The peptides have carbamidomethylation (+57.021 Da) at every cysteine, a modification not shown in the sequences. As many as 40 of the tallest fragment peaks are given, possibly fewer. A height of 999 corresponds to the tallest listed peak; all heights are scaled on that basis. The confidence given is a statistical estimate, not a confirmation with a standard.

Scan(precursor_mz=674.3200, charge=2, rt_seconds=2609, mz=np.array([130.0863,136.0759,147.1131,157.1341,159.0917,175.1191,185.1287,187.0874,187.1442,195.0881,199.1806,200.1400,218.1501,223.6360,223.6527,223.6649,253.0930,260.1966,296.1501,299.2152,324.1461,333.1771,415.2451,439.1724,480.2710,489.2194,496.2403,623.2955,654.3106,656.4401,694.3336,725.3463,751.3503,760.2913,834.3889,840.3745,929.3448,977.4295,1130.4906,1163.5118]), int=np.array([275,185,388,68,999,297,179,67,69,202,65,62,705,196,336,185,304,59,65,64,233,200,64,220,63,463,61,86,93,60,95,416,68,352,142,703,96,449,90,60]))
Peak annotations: 147.1131 is y1 | 218.1501 is y2 | 333.1771 is y3 | 496.2403 is y4 | 654.3106 is y6 | 725.3463 is y7 | 840.3745 is y8 | 977.4295 is y9 | 489.2194 is y9(2+) | 1163.5118 is y10 | 185.1287 is b2 | 623.2955 is b5 | 694.3336 is b6 | 751.3503 is b7 | 1130.4906 is b10 | 130.0863 is y1-NH3 | 200.1400 is y2-H2O | 834.3889 is b8-H2O | 157.1341 is a2 | 253.0930 is int. HD | 296.1501 is int. WH-CO | 324.1461 is int. WH | 439.1724 is int. WHD | 136.0759 is Imm-Y | 159.0917 is Imm-W
Proposed sequence: LAWHDAGTYDAK - 99%
Modifications: none
Elemental formula: C61H86N16O19
Calculated monoisotopic mass: 1346.6255 Da
Error: -0.1 ppm
Explained intensity: 75%
Bonds covered: 10 of 11
Neutral mass: 1346.625 Da

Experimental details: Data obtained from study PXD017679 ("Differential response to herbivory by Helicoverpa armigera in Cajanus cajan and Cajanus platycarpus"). Organism(s): Cajanus cajan. Sample details: material: leaf. The sample was digested using trypsin. Measurements were performed with Q Exactive HF as the instrument.